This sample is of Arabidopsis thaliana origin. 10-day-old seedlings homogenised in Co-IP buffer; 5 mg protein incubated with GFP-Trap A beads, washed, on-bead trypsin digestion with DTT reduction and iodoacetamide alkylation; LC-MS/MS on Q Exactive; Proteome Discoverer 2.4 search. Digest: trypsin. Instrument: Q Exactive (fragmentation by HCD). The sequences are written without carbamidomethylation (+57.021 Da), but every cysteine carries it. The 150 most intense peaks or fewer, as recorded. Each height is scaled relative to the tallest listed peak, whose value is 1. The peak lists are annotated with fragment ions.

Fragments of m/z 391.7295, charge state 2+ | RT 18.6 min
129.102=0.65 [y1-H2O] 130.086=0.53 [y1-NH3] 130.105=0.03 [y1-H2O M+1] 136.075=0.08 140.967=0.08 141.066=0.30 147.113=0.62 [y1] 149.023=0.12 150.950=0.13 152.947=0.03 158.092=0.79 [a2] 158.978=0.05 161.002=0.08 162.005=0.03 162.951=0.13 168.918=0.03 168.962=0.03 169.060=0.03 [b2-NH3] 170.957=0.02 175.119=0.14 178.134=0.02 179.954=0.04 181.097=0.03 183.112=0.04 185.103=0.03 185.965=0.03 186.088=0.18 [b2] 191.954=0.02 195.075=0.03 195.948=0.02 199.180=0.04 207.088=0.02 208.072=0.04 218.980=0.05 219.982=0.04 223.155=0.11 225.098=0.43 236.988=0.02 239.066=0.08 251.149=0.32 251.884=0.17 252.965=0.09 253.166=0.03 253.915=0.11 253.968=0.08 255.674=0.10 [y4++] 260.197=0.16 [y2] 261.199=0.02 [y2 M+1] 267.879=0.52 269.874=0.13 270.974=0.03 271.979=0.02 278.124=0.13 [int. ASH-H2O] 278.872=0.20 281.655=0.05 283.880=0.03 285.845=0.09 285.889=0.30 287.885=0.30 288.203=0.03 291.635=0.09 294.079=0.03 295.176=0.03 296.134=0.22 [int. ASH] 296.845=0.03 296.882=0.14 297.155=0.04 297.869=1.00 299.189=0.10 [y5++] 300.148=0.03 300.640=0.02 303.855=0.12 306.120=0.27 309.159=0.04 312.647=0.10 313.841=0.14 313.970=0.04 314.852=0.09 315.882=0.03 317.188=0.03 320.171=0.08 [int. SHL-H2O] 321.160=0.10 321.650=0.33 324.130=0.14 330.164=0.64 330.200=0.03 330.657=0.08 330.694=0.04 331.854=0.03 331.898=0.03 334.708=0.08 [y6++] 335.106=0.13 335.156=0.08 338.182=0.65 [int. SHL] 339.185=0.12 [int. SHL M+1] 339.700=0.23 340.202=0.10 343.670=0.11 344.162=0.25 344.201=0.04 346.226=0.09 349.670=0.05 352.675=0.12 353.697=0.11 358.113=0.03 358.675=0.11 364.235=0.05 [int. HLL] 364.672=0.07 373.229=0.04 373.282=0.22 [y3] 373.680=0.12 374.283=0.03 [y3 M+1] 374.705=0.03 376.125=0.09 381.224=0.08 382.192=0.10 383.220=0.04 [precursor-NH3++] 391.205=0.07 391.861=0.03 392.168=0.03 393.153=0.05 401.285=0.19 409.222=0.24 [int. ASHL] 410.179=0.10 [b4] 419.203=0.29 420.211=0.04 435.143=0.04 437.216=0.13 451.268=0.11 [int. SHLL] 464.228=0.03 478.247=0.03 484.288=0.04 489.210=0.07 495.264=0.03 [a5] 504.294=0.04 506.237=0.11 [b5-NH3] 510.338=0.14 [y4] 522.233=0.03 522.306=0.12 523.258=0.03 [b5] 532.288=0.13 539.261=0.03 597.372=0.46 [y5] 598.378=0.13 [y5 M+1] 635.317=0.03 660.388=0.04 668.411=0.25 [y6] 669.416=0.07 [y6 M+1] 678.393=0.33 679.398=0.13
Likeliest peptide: NASHLLK
ID confidence: firm
Modifications: none | Formula: C34H59N11O10 | Calculated monoisotopic mass: 781.4446 Da | Explained intensity: 34% | Backbone bonds with an ion: 6 of 6 | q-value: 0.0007 | Precursor neutral mass: 781.444 Da | Order not shown by the fragments: none